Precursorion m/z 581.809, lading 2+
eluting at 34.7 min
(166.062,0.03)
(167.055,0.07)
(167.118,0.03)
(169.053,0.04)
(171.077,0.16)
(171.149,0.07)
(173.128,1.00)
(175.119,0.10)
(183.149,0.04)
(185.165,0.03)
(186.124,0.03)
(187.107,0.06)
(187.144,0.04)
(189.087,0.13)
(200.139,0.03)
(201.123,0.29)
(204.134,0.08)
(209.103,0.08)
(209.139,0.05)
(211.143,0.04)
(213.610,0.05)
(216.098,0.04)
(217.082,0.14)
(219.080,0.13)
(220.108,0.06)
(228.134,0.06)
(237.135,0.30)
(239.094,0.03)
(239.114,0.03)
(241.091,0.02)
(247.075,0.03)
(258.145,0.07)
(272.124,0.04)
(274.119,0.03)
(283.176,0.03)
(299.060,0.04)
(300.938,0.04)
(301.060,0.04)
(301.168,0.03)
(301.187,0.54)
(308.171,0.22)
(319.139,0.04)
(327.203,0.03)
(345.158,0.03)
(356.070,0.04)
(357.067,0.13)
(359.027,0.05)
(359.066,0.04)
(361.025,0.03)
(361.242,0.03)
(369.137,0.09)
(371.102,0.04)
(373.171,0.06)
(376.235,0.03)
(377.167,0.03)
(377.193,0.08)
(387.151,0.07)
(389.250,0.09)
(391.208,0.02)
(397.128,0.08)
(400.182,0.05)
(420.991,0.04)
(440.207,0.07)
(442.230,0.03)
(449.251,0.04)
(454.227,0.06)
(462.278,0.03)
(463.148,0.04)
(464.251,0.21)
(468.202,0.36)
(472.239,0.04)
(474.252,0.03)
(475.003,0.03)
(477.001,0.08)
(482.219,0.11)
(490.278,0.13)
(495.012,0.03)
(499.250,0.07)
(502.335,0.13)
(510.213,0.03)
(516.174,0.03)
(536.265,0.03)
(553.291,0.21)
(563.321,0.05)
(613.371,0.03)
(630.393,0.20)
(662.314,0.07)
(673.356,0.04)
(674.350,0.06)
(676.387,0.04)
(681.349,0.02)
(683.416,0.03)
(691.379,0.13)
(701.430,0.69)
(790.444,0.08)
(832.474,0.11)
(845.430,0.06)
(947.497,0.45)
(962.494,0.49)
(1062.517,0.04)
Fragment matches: 173.128 is a(2), 186.124 is y(2)-H2O, 187.107 is y(2)-NH3, 201.123 is b(2), 204.134 is y(2), 258.145 is b(3), 272.124 is internal-GDV, 283.176 is y(3)-H2O, 301.187 is y(3), 327.203 is internal-VQV, 373.171 is b(4), 400.182 is internal-GDVQ, 442.230 is internal-DVQV, 454.227 is b(5)-H2O, 464.251 is y(4), 472.239 is b(5), 563.321 is y(5), 674.350 is y(6)-NH3, 691.379 is y(6), 790.444 is y(7), 962.494 is y(9)
Proposed sequence: SLGDVQVYPGK - 99%
Formula: C52H83N13O17; Theoretical neutral mass: 1161.6030 Da; Neutral mass: 1161.603 Da; Residues whose order the peaks leave open: S1-L2, G10-K11

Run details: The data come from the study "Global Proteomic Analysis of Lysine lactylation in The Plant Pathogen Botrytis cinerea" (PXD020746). Conditions of this sample: organism: Botrytis cinerea; strain: B05.10; material: mycelium; genotype: wild type; medium: YEPD; extract: anti-lactyllysine enriched tryptic peptides. Cleaved with trypsin. Tandem mass spectra were obtained on Q Exactive HF by means of HCD fragmentation.